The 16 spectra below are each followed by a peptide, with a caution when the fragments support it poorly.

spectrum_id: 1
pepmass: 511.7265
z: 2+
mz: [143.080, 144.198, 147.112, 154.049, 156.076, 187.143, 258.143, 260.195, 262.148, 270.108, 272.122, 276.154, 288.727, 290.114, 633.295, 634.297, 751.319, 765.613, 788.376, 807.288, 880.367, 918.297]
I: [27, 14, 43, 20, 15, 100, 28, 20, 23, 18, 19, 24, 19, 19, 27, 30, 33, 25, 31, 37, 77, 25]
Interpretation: AAEETNMEK, 98%
Protein match: LIM domain and actin-binding protein 1 (LIMA1, Q9UHB6) | Measured neutral mass: 1021.438 Da | Stretches of unproven order: E4-M7
Fragment assignments: b(2) (143.080); y(1) (147.112); y(2)-18 (258.143); b(3) (272.122); y(2) (276.154); y(6) (751.319); y(7) (880.367)

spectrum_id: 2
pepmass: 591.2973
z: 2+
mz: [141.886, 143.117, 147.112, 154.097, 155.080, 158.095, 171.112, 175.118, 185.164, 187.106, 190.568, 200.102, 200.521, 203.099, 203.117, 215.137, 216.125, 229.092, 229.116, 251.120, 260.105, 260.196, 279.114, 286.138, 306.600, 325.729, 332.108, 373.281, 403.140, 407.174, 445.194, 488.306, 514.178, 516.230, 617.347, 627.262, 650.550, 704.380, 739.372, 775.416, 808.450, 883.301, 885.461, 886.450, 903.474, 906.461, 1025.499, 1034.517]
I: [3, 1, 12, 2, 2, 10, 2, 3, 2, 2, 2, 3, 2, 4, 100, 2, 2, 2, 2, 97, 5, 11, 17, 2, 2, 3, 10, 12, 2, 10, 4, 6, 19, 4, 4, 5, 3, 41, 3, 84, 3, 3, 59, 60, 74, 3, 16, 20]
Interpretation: FMQASEDLLK, 99%
Measured neutral mass: 1180.580 Da | Stretches of unproven order: none
Fragment assignments: y(1) (147.112); QA internal (200.102); DL internal (229.116); a(2) (251.120); MQ internal (260.105); y(2) (260.196); b(2) (279.114); SED internal (332.108); y(3) (373.281); b(3) (407.174); SEDL internal (445.194); y(4) (488.306); y(5) (617.347); y(6) (704.380); y(7) (775.416); y(8)-18 (885.461); y(8)-17 (886.450); y(8) (903.474); y(9) (1034.517)

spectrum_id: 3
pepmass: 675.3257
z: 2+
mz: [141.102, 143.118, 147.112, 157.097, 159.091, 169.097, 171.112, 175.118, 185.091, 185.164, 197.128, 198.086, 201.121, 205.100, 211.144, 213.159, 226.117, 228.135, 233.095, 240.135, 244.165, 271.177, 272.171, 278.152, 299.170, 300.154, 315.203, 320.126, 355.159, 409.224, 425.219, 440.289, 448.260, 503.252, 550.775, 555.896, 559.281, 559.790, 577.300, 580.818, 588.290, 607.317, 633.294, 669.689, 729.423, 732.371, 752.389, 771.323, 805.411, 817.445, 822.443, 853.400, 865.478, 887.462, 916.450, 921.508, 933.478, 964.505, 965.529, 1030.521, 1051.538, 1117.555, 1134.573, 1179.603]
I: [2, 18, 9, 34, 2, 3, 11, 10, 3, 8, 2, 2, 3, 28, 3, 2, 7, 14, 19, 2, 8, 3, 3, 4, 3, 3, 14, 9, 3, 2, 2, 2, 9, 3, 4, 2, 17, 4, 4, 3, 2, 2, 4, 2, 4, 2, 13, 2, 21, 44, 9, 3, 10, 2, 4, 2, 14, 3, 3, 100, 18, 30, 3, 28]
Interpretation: TMSPQEVEGLMK, 99%
Protein match: Cullin-9 (CUL9, Q8IWT3) | Measured neutral mass: 1348.637 Da | Stretches of unproven order: T1-M2, E6-V7, G9-L10
Fragment assignments: GL-28 internal (143.118); y(1) (147.112); SP-28 internal (157.097); GL internal (171.112); SP internal (185.091); a(2) (205.100); PQ internal (226.117); b(2) (233.095); y(2) (278.152); EGL internal (300.154); b(3) (320.126); PQE internal (355.159); y(4) (448.260); y(10)^2 (559.281); y(5) (577.300); y(7) (805.411); y(8)-17 (916.450); y(8) (933.478); y(9) (1030.521); y(10) (1117.555)

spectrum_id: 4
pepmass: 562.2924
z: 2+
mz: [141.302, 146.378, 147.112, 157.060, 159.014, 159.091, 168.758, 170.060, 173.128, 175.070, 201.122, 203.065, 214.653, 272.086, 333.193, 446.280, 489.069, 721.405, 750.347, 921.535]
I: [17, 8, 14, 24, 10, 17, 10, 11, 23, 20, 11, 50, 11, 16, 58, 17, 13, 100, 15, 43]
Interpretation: SDSLFQLWK, 99%
Protein match: Pleckstrin homology-like domain family A member 2 (PHLDA2, Q53GA4) | Measured neutral mass: 1122.570 Da | Stretches of unproven order: S1-D2, S3-L4, F5-Q6
Fragment assignments: y(1) (147.112); immonium W (159.091); SL-28 internal (173.128); a(2) (175.070); SL internal (201.122); b(2) (203.065); b(3)-18 (272.086); y(2) (333.193); y(3) (446.280); y(5) (721.405); y(7) (921.535)

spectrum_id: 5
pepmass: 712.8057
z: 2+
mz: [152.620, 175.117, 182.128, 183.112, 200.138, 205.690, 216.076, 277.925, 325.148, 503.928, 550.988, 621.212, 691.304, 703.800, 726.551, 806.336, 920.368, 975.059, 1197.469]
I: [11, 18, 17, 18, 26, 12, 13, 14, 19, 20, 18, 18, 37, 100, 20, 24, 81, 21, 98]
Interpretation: QVNYNDGSQEDR, 90%
Protein match: Chromodomain-helicase-DNA-binding protein 4 (CHD4, Q14839) | Measured neutral mass: 1423.597 Da | Stretches of unproven order: Q1-V2, N3-Y4, G7-D11
Fragment assignments: y(1) (175.117); a(2) (200.138); b(3)-17 (325.148); y(6) (691.304); prec-18^2 (703.800); y(7) (806.336); y(8) (920.368); y(10) (1197.469)

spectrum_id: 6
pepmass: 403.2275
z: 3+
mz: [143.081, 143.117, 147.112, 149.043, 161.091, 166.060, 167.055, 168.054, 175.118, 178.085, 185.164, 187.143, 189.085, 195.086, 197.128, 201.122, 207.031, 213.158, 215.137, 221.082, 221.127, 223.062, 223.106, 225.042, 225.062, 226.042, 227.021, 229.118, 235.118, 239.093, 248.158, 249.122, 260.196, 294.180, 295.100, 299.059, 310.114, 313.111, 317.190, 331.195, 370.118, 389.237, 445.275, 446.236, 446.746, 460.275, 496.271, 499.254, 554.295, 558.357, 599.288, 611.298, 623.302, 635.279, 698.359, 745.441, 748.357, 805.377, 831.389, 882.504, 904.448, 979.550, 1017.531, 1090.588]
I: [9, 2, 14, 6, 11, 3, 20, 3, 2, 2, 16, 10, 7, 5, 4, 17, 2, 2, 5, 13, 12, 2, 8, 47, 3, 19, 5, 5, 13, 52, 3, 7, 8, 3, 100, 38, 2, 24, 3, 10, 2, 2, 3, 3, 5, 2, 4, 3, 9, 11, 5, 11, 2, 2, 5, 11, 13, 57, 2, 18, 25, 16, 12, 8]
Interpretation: VEPHATIAEIK, 90%
Protein match: Very-long-chain enoyl-CoA reductase (TECR, Q9NZ01) | Measured neutral mass: 1206.661 Da | Stretches of unproven order: V1-E2, A5-I7
Fragment assignments: y(1) (147.112); a(2) (201.122); b(2) (229.118); y(2) (260.196); y(3) (389.237); y(4) (460.275); y(7) (745.441); y(8) (882.504); y(9) (979.550); y(10)-18 (1090.588)

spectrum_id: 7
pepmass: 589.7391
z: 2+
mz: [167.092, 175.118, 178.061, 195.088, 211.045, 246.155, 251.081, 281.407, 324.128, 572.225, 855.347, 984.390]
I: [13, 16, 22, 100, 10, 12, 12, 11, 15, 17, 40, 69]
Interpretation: GHEDDSYEAR, 90%
Protein match: Activity-dependent neuroprotector homeobox protein (ADNP, Q9H2P0) | Measured neutral mass: 1177.464 Da | Stretches of unproven order: G1-H2, D4-E8
Fragment assignments: a(2) (167.092); y(1) (175.118); b(2) (195.088); y(2) (246.155); b(3) (324.128); y(7) (855.347); y(8) (984.390)

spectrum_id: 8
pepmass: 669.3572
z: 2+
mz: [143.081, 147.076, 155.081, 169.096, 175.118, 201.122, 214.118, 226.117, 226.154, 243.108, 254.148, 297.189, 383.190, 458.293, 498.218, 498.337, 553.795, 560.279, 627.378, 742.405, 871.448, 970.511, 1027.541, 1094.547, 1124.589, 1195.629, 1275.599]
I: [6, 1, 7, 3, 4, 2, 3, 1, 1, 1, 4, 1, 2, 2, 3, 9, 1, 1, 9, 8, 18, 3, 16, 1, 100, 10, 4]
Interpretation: AAAPGVEDEPLLR, 99%
Protein match: Ribonucleoside-diphosphate reductase subunit M2 (RRM2, P31350) | Measured neutral mass: 1336.700 Da | Stretches of unproven order: P10-L12
Fragment assignments: b(2) (143.081); PG internal (155.081); AP internal (169.096); y(1) (175.118); b(3) (214.118); APG internal (226.117); PGV internal (254.148); PGVE internal (383.190); PGVED internal (498.218); y(4) (498.337); y(10)-18^2 (553.795); y(5) (627.378); y(6) (742.405); y(7) (871.448); y(8) (970.511); y(9) (1027.541); y(10) (1124.589); y(11) (1195.629)

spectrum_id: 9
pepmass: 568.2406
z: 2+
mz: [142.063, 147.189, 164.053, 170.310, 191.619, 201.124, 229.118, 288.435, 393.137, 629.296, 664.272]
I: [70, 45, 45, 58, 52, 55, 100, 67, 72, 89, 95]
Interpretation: VENETDEGDK, 60%
Measured neutral mass: 1134.467 Da
Fragment assignments: a(2) (201.124); b(2) (229.118); y(6) (664.272)

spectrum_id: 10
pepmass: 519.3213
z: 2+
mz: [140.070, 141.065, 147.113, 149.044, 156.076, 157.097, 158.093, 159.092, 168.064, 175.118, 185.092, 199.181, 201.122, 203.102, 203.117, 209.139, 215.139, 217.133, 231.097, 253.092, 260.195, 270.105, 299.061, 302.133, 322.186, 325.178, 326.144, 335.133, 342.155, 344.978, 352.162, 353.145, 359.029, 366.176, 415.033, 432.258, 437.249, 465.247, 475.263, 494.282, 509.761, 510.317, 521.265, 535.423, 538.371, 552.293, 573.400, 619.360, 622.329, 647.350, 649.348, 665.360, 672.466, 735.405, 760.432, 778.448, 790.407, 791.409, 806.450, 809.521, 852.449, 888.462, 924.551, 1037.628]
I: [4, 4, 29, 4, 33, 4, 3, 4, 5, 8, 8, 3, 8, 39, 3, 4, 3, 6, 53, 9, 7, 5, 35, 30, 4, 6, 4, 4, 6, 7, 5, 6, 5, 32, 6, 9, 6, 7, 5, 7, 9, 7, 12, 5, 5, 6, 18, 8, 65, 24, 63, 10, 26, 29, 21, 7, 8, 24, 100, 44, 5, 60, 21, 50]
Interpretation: LDHVVTIIK, 99%
Protein match: Protein arginine N-methyltransferase 1 (PRMT1, Q99873) | Measured neutral mass: 1036.628 Da | Stretches of unproven order: V5-T6
Fragment assignments: y(1) (147.113); a(2) (201.122); y(2) (260.195); DHV internal (352.162); b(3) (366.176); a(4) (437.249); b(4) (465.247); prec-18^2 (510.317); y(5) (573.400); b(6)-18 (647.350); b(6) (665.360); y(6) (672.466); b(7)-18 (760.432); b(7) (778.448); y(7) (809.521); y(8) (924.551); prec (1037.628)

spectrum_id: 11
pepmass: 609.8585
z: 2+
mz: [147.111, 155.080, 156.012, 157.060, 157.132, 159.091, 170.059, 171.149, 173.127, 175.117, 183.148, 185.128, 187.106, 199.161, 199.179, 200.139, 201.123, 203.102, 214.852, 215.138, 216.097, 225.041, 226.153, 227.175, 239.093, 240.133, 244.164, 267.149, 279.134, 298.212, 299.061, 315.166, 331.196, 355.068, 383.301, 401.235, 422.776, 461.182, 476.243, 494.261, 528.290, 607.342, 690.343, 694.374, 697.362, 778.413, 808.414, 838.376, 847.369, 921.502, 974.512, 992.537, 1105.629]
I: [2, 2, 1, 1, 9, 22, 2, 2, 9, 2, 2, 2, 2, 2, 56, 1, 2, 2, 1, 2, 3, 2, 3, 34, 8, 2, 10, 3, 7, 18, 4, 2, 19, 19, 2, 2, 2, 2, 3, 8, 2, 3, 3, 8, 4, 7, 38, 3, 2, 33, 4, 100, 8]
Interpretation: LLALNSLYSPK, 99%
Protein match: DNA-dependent protein kinase catalytic subunit (PRKDC, P78527) | Measured neutral mass: 1217.702 Da | Stretches of unproven order: none
Fragment assignments: y(1) (147.111); LA-28 internal (157.132); SL-28 internal (173.127); LA internal (185.128); a(2) (199.179); SL internal (201.123); y(2)-18 (226.153); b(2) (227.175); y(2) (244.164); b(3) (298.212); LNS internal (315.166); y(3) (331.196); y(4)-18 (476.243); y(4) (494.261); y(5) (607.342); y(6) (694.374); y(7) (808.414); y(8) (921.502); y(9) (992.537); y(10) (1105.629)

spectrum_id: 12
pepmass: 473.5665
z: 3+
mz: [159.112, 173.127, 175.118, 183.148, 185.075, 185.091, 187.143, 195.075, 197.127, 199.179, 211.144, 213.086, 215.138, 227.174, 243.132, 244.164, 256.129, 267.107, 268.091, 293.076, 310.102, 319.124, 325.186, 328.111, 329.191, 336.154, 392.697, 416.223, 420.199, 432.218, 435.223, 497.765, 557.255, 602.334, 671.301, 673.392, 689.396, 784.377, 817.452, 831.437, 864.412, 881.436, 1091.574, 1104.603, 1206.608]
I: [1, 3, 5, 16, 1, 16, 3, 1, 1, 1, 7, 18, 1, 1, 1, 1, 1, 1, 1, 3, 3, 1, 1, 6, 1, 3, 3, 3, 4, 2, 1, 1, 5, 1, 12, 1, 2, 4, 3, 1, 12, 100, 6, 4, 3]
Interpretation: DPDPIPLNHNMR, 99%
Protein match: Mediator of RNA polymerase II transcription subunit 1 (MED1, Q15648) | Measured neutral mass: 1417.678 Da | Stretches of unproven order: N10-M11
Fragment assignments: y(1) (175.118); PI-28 internal (183.148); a(2) (185.091); b(2)-18 (195.075); PI internal (211.144); b(2) (213.086); b(3)-18 (310.102); PLN internal (325.186); b(3) (328.111); y(5)^2 (336.154); y(6)^2 (392.697); y(3) (420.199); y(11)^3 (435.223); y(8)^2 (497.765); y(4) (557.255); y(5) (671.301); y(6) (784.377); y(7)-17 (864.412); y(7) (881.436); y(9) (1091.574); y(10) (1206.608)

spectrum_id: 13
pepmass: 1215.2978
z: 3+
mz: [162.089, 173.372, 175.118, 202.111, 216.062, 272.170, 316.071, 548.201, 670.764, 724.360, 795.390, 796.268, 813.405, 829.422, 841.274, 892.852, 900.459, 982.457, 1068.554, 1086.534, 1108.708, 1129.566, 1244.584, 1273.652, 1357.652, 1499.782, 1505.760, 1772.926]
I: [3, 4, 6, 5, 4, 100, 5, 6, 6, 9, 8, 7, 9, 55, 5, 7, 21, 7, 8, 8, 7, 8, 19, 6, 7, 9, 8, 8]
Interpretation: GSIASGSLSAPSAPIFQDVLLQFLDTQAPMLTDPR, 60%
Measured neutral mass: 3642.872 Da
Fragment assignments: y(1) (175.118); y(2) (272.170); b(10)-18 (813.405); y(7) (829.422); y(8) (900.459); b(13) (1086.534); y(10) (1129.566); y(11) (1244.584); y(12) (1357.652)

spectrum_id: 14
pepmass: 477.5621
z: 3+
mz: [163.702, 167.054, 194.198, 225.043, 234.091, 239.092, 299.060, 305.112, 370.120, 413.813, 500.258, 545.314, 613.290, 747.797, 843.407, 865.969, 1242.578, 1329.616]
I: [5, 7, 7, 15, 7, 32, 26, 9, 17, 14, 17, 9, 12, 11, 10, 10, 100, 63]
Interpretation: TSNERPGSGQGQGR, 90%
Protein match: Smad nuclear-interacting protein 1 (SNIP1, Q8TAD8) | Measured neutral mass: 1429.664 Da | Stretches of unproven order: N3-E4, P6-R14
Fragment assignments: y(10)^2 (500.258); y(12)-17^2 (613.290); y(9) (843.407); y(12) (1242.578); y(13) (1329.616)

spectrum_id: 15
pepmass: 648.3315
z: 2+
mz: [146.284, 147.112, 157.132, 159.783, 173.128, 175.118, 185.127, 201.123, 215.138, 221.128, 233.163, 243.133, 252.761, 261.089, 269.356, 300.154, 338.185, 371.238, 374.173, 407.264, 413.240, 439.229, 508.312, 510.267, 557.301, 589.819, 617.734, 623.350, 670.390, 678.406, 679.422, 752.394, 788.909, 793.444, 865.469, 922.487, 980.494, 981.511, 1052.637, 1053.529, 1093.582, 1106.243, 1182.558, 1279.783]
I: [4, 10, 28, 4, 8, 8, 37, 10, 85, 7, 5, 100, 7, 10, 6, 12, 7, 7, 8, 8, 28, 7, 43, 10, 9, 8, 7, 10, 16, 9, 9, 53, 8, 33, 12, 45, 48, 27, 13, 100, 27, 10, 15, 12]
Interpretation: LEMEDAVTFLK, 99%
Protein match: FAST kinase domain-containing protein 2, mitochondrial (FASTKD2, Q9NYY8) | Measured neutral mass: 1294.648 Da | Stretches of unproven order: D5-V7, F9-L10
Fragment assignments: y(1) (147.112); VT-28 internal (173.128); VT internal (201.123); a(2) (215.138); b(2) (243.133); EM internal (261.089); b(3) (374.173); y(3) (407.264); y(4) (508.312); y(7) (793.444); y(8) (922.487); y(9) (1053.529); y(10) (1182.558)

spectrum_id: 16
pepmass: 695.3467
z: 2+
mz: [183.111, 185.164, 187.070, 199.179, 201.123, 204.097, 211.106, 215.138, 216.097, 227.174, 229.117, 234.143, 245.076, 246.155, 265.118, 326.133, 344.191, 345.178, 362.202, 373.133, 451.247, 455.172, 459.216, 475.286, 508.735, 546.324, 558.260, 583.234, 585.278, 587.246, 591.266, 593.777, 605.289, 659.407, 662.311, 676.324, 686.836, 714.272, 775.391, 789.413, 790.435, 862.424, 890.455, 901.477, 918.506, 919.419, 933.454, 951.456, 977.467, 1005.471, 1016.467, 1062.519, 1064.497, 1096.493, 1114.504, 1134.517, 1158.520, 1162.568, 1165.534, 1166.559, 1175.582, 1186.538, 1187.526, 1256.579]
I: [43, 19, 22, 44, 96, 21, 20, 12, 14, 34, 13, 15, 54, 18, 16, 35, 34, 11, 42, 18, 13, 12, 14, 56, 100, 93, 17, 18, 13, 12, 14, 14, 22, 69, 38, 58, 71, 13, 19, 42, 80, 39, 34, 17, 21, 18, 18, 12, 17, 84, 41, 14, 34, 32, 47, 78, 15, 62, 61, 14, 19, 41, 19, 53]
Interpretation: AALEDTLAETEAR, 99%
Protein match: Keratin, type I cytoskeletal 19 (KRT19, P08727) | Measured neutral mass: 1388.679 Da | Stretches of unproven order: A1-L3, E9-E11, A12-R13
Fragment assignments: y(2) (246.155); y(4)-17 (459.216); y(5) (605.289); y(6) (676.324); prec-17^2 (686.836); y(7) (789.413); y(8) (890.455); y(9) (1005.471); y(10) (1134.517)

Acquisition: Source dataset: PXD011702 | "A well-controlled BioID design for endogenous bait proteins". Taxonomy: Homo sapiens. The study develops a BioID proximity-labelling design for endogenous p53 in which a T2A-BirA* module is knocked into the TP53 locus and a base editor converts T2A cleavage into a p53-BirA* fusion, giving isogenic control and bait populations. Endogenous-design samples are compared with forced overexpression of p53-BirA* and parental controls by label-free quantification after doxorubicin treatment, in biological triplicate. The sample was digested using trypsin. Data acquired on Q Exactive. Fragments with a clear isotope pattern were recalculated as singly charged ions.